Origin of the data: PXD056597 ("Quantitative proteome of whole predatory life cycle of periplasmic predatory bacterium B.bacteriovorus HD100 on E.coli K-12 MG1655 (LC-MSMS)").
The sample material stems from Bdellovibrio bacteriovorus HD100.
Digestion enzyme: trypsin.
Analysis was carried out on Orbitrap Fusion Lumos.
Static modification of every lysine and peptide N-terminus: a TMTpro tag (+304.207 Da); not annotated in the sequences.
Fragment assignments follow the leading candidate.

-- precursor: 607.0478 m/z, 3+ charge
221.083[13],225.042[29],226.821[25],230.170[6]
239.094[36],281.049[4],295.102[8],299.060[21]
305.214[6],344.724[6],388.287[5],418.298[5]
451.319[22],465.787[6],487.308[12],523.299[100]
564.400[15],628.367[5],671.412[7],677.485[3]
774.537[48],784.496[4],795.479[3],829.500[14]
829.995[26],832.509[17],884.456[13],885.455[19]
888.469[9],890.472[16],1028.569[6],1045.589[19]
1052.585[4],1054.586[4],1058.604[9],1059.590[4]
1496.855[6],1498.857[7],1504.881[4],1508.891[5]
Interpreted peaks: 451.32 y1 +K, 564.40 y2 +L, 677.49 y3 +L, 774.54 y4 +P, 418.30 b1 +L, 344.72 b3^2+ +NR, 465.79 b5^2+ +IE, 1045.59 b6 +D, 523.30 b6^2+, 628.37 b8^2+ +PL, 671.41 b3-17, 784.50 b4-17, 1028.57 b6-17, 305.21 cleaved tag
Peptide: LNRIEDPLLK (0.99)
Modifications: only the fixed ones
Formula: C70[13C]14H145N17[15N]4O22
Theoretical neutral mass: 1818.1224 Da
Share of listed intensity explained: 44%
Precursor neutral mass: 1818.122 Da
Order not shown by the fragments: N2-R3, I4-E5